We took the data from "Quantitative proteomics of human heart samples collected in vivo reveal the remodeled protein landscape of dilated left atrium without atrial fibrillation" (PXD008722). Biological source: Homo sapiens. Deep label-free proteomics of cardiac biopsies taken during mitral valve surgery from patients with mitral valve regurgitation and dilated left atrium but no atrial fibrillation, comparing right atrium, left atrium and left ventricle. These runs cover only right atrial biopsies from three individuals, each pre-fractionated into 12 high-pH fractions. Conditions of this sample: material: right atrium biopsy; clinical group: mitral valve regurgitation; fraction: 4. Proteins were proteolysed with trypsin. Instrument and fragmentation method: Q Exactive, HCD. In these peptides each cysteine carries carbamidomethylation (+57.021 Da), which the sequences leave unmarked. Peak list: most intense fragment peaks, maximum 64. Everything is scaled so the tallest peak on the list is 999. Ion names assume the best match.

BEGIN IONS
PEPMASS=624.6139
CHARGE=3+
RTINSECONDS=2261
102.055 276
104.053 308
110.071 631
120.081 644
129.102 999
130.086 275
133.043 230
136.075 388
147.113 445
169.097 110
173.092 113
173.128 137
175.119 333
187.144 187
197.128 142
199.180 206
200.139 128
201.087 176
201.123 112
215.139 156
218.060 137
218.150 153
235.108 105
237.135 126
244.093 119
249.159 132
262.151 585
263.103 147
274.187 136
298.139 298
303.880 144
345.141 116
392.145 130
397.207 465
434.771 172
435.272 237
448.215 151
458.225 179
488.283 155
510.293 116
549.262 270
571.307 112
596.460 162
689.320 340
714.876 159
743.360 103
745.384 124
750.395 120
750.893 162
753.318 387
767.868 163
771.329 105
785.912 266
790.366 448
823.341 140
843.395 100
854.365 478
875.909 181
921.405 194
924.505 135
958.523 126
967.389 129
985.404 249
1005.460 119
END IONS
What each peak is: {"immonium E": 102.055, "immonium M": 104.053, "immonium C(cam)": 133.043, "y1": 175.119, "a2": 187.144, "b2-H2O": 197.128, "b2": 215.139, "y2": 262.151, "int(TEN)": 345.141, "y4": 448.215, "b4": 458.225, "y5": 549.262, "b5": 571.307, "y7-CH4SO": 689.320, "y7": 753.318, "b7-NH3": 771.329, "y8-CH4SO": 790.366, "y8": 854.365, "y9-CH4SO": 921.405, "y9-H2O": 967.389, "y9": 985.404}
Likeliest peptide: ITENIGCVMTGM(+15.99)TADSR, 0.99
Theoretical neutral mass: 1870.8223 Da
Precursor mass error: -1.3 ppm
Intensity explained: 37%
Stretches of unproven order: I1-T2, E3-N4, G6-V8, G11-M12, A14-D15